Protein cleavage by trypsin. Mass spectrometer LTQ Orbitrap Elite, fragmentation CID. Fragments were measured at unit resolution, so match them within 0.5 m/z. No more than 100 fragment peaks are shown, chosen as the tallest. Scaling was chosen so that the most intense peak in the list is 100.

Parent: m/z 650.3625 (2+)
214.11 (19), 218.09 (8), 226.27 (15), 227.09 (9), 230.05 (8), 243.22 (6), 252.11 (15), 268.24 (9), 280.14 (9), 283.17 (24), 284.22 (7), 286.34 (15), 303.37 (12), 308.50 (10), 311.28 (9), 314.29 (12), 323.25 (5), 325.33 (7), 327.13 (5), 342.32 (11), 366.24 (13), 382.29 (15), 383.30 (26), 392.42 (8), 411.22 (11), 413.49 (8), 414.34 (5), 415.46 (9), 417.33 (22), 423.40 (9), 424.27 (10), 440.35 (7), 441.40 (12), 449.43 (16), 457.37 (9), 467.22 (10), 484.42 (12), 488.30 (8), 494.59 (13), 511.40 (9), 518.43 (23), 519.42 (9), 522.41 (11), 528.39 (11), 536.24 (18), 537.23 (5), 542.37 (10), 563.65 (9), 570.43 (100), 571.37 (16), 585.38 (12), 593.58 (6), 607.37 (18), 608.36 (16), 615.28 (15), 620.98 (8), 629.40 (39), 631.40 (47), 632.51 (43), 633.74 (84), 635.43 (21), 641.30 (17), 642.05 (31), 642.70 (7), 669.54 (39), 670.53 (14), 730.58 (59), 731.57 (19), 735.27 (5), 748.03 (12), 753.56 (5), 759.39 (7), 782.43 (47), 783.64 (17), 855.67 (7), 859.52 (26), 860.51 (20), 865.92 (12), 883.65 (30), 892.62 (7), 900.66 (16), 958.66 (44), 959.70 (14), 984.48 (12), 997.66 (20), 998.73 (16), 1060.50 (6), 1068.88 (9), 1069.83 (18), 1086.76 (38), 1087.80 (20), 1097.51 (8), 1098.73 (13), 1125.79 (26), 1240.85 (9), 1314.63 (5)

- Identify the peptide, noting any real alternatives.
  [Carbamidomethyl]-RQVEVLTNQR, good, 90%

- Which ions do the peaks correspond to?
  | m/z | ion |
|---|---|
| 214.11 | b1 |
| 303.37 | y2 |
| 314.29 | a2 |
| 325.33 | b2-NH3 |
| 342.32 | b2 |
| 417.33 | y3 |
| 423.40 | b3-H2O |
| 424.27 | b3-NH3 |
| 441.40 | b3 |
| 518.43 | y4 |
| 519.42 | y4 13C |
| 542.37 | a4 |
| 570.43 | b4 |
| 571.37 | b4 13C |
| 631.40 | y5 |
| 669.54 | b5 |
| 670.53 | b5 13C |
| 730.58 | y6 |
| 731.57 | y6 13C |
| 782.43 | b6 |
| 855.67 | a7 |
| 859.52 | y7 |
| 883.65 | b7 |
| 958.66 | y8 |
| 959.70 | y8 13C |
| 997.66 | b8 |
| 1086.76 | y9 |
| 1087.80 | y9 13C |
| 1125.79 | b9 |

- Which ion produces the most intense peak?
  m/z: 570.43 | Ion: b4 | Description: the first 4 residues (RQVE), charge 1+

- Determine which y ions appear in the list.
  y2, y3, y4, y5, y6, y7, y8 and y9.

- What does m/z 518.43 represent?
  m/z 518.43: y4, the last 4 residues (TNQR), charge 1+.

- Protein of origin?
  Desmin (Des, P31001), residues 163 to 172.